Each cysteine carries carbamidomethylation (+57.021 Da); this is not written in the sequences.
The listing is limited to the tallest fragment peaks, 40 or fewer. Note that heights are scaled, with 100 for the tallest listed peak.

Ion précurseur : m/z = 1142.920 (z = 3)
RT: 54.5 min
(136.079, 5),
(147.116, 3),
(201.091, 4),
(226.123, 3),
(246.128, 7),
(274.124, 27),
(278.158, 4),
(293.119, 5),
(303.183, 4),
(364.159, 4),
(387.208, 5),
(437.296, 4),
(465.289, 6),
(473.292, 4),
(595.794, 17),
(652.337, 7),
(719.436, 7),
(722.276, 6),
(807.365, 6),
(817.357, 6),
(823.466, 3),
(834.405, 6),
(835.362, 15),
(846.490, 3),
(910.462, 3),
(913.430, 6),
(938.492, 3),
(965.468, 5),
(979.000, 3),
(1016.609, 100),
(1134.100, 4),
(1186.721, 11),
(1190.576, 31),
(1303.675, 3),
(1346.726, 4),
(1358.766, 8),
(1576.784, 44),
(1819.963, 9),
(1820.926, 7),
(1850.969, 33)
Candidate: (ac)-TSAHKGPDETLRIKAEYEGDGIPTVFVAVAGR
Confidence: tentative, 60%
Neutral mass: 3425.738 Da
Identified fragments:
(136.079, 5) [Y immonium],
(147.116, 3) [none],
(201.091, 4) [none],
(226.123, 3) [none],
(246.128, 7) [none],
(274.124, 27) [none],
(278.158, 4) [none],
(293.119, 5) [none],
(303.183, 4) [y3],
(364.159, 4) [none],
(387.208, 5) [none],
(437.296, 4) [none],
(465.289, 6) [none],
(473.292, 4) [y5],
(595.794, 17) [none],
(652.337, 7) [none],
(719.436, 7) [none],
(722.276, 6) [none],
(807.365, 6) [none],
(817.357, 6) [none],
(823.466, 3) [none],
(834.405, 6) [none],
(835.362, 15) [none],
(846.490, 3) [none],
(910.462, 3) [none],
(913.430, 6) [none],
(938.492, 3) [none],
(965.468, 5) [none],
(979.000, 3) [none],
(1016.609, 100) [none],
(1134.100, 4) [none],
(1186.721, 11) [none],
(1190.576, 31) [none],
(1303.675, 3) [none],
(1346.726, 4) [none],
(1358.766, 8) [y14],
(1576.784, 44) [none],
(1819.963, 9) [none],
(1820.926, 7) [none],
(1850.969, 33) [none]

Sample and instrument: Species: Homo sapiens. How were the ions fragmented? By HCD.